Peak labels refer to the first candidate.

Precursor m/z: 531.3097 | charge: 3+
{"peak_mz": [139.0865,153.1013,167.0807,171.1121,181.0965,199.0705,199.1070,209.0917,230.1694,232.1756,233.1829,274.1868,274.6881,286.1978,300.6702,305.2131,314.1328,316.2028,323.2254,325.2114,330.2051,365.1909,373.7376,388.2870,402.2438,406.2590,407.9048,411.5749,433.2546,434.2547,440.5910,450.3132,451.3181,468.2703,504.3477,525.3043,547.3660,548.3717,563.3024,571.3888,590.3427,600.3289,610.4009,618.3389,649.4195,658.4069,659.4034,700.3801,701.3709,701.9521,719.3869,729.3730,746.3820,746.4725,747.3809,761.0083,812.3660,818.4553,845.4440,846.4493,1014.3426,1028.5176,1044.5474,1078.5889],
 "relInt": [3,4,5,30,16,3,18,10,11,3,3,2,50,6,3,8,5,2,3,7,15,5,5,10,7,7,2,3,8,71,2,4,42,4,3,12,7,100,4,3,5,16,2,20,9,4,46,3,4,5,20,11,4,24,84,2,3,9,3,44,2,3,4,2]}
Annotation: 548.37 y2, 747.38 b4, 434.25 b1, 274.69 y2^2+, 846.45 b5, 451.32 y1, 171.11 int PT-28, 746.47 y4, 719.39 a4, 618.34 b3, 199.11 int PT, 181.10 int PT-18, 600.33 b3-18, 525.30 p-18^3+, 729.37 b4-18, 649.42 y3, 818.46 a5, 305.21 tag ion, 406.26 a1, 325.21 y3^2+, 590.34 a3, 314.13 int PSE, 373.74 y4^2+, 1044.55 b7, 316.20 y3-18^2+
Plausible peptides: {"(+304.21)-EPSEVPTPK(+304.21)": 0.99}
Mods: a TMTpro tag on the N-terminus and a TMTpro tag on K9 | Chemical formula: C59[13C]14H120N12[15N]4O22 | Calculated monoisotopic mass: 1590.9114 Da | Precursor mass error: -2.6 ppm | Species: Homo sapiens | Precursor neutral mass: 1590.907 Da

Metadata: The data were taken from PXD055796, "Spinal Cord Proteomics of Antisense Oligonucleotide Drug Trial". Sample source (organism): Homo sapiens. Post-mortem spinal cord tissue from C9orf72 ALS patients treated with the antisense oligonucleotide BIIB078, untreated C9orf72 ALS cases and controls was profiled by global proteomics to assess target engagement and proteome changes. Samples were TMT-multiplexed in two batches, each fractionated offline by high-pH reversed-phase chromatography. Sample details: run type: fraction series; material: spinal cord tissue; extract: high-pH reversed-phase peptide fraction; fraction: 62. Peptides were produced with trypsin as the protease. MS/MS on Orbitrap Astral, fragmentation by HCD.